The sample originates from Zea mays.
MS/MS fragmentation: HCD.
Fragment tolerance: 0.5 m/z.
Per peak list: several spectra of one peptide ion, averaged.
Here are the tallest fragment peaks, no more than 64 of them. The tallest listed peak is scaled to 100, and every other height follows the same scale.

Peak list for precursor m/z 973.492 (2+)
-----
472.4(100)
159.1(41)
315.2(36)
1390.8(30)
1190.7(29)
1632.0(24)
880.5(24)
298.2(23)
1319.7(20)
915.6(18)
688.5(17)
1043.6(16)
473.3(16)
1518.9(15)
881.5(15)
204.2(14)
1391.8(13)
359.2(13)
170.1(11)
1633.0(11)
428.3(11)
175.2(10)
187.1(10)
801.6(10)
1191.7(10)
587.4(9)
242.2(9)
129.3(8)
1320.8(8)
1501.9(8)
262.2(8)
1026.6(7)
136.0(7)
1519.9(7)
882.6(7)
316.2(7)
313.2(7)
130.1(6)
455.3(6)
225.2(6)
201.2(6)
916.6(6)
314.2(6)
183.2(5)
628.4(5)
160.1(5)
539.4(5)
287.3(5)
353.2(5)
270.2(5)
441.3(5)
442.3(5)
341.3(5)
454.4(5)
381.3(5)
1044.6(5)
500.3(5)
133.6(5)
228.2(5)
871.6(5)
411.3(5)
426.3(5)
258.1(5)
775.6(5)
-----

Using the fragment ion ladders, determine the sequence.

For precursor m/z 973.492 and charge 2+: neutral mass 1944.969 Da.

From the C-terminus, the y series, with water plus one proton (19.018) as its origin:
y1 175.2: +156.2 = R
y2 262.2: +87.0 = S
y4 472.4: +210.2 = possibly L/I + P
y5 587.4: +115.0 = D
y6 688.5: +101.1 = T
y7 801.6: +113.1 = L/I
y8 915.6: +114.0 = N
y9 1043.6: +128.0 = K/Q
y10 1190.7: +147.1 = F
y11 1319.7: +129.0 = E
y12 1390.8: +71.1 = A
y13 1518.9: +128.1 = K/Q
y14 1632.0: +113.1 = L/I
MH+ minus the last y ion: 314.0 = possibly K/Q + W

b series, N-terminal residue first, counted from a proton (1.007):
b2 315.2: +314.2 = possibly K/Q + W
b3 428.3: +113.1 = L/I

Partial sequence: [314.2 Da]L(K/Q)AEF(K/Q)NLTD[210.2 Da]SR. Any L could be I.

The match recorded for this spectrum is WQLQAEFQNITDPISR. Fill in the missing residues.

314.2 = WQ (calculated 314.138)
210.2 = PI (calculated 210.137)
Total: 1944.969 Da calculated, 1944.969 Da from the precursor.

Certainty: secure, 99%
Peak annotations: 472.4 (y4) | 315.2 (b2) | 1390.8 (y12) | 1190.7 (y10) | 1632.0 (y14) | 880.5 (y15^2) | 298.2 (b2-NH3) | 1319.7 (y11) | 915.6 (y8) | 688.5 (y6) | 1043.6 (y9) | 473.3 (y4 M+1) | 1518.9 (y13) | 1391.8 (y12 M+1) | 1633.0 (y14 M+1) | 428.3 (b3) | 175.2 (y1) | 801.6 (y7) | 1191.7 (y10 M+1) | 587.4 (y5) | 1320.8 (y11 M+1) | 1501.9 (y13-NH3) | 262.2 (y2) | 1026.6 (y9-NH3) | 1519.9 (y13 M+1) | 455.3 (y4-NH3) | 916.6 (y8 M+1) | 539.4 (b4-NH3) | 287.3 (a2) | 454.4 (y4-H2O) | 1044.6 (y9 M+1) | 871.6 (y15-H2O^2) | 411.3 (b3-NH3)